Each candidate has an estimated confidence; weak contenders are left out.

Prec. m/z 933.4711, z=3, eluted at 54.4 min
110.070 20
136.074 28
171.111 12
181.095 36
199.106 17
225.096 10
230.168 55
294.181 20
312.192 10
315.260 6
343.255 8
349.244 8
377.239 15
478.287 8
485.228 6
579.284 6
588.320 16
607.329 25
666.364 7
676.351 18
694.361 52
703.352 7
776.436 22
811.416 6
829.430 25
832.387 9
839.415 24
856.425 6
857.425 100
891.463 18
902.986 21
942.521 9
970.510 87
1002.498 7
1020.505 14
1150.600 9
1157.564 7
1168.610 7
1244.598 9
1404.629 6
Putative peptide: (tmt)-FTESYIPTIIC(cam)SHEDK(tmt)DDLG
Confidence in the match: 0.99
Calculated monoisotopic mass: 2797.3886 Da
Precursor mass error: +1.0 ppm
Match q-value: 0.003
Observed mass: 2797.391 Da
Termini: one end was not made by the enzyme
Explained peaks:
immonium H	110.070
immonium Y	136.074
y2-H2O	171.111
internal-PT-H2O	181.095
internal-PT	199.106
internal-SH	225.096
intact tag	230.168
internal-IPT-H2O	294.181
internal-IPT	312.192
a1	349.244
b1	377.239
b2	478.287
y8(2+)	579.284
internal-DK(tmt)D	588.320
b3	607.329
a4	666.364
b4-H2O	676.351
b4	694.361
y5	776.436
a5	829.430
b5-H2O	839.415
b5	857.425
y6	891.463
b6	970.510
y7-H2O	1002.498
y7	1020.505
b8-H2O	1150.600
y8	1157.564
b8	1168.610
y9	1244.598
y10	1404.629

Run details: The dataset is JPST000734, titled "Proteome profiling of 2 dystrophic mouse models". Sample: Mus musculus. Conditions of this sample: strain: C57BL/6 background; material: tibialis anterior muscle; health: mixed: healthy and Duchenne muscular dystrophy models; time: 16 weeks of age; multiplexed genotypes: wild type, mdx, mdx52 (3 mice each); fraction: IEF fraction 26. Digest: trypsin. The peptide ions were fragmented by HCD; the mass spectrometer was Q Exactive.